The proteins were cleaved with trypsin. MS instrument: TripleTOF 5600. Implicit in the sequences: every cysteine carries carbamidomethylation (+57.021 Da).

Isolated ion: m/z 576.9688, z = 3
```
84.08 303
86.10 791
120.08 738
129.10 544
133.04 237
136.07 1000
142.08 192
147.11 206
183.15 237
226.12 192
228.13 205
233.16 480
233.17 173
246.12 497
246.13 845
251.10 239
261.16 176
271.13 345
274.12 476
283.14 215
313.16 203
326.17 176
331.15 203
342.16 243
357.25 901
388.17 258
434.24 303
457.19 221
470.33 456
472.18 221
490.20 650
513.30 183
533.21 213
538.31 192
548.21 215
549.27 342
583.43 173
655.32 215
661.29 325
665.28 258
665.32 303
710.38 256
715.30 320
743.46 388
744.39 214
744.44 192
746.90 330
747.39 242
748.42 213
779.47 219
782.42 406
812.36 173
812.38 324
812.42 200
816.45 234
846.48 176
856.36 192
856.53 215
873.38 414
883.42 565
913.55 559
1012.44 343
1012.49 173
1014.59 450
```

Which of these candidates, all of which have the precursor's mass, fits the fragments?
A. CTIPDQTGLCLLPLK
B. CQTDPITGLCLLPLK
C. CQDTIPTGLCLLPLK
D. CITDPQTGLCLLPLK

The answer is D. Matched b and y ions by option: 8 for A, 8 for B, 8 for C and 10 for D.

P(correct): 99%
Peak assignments:
imm K-NH3: 84.08
imm L/I: 86.10
y1-H2O: 129.10
a1: 133.04
a2: 246.13
b2: 274.12
y3: 357.25
y4: 470.33
b4-H2O: 472.18
b4: 490.20
y5: 583.43
b6: 715.30
b8-NH3: 856.36
y7: 856.53
b8: 873.38
y8: 913.55
y9: 1014.59